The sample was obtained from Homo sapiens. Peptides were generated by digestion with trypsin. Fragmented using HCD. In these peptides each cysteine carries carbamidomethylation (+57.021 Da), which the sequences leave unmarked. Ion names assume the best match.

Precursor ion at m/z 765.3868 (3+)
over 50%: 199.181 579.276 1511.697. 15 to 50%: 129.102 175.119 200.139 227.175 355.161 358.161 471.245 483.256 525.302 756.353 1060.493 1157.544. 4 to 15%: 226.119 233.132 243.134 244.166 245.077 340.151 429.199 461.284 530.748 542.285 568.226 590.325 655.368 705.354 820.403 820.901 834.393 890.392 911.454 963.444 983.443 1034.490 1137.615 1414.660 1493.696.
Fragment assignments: y1+ +R = 175.12, y4+ +GTK = 461.28, y5+ +E = 590.33, y6+ +D = 705.35, y7+ +E = 834.39, y8+ +E = 963.44, y9+ +P = 1060.49, y9++ = 530.75, y10+ +P = 1157.54, y10++ = 579.28, y14+ = 1511.70, y14++ = 756.35, y15++ +K = 820.40, y19++ = 1034.49, b2+ +LI = 227.18, b4+ +ED = 471.25, b6+ +LA = 655.37, b11+ = 1137.62, y14-H2O+ = 1493.70, a2+ = 199.18, internal-AK = 200.14, internal-PGA = 226.12, internal-IE = 243.13, internal-ED = 245.08, internal-IED-H2O = 340.15, internal-PGAE = 355.16, internal-IED = 358.16, internal-EDLA = 429.20, internal-PPEED = 568.23, y15++ M+1 = 820.90
Hits:
1. LIEDLAKPGAEPPEEDEGTKR: 99%
Elemental formula: C98H160N26O37
Calculated mass: 2293.1438 Da
Error: -2.3 ppm
Share of listed intensity explained: 84%
Bonds covered: 12 of 20
Observed mass: 2293.139 Da
Order taken from the database: E3-D4, L5-A6, P8-E11, G18-K20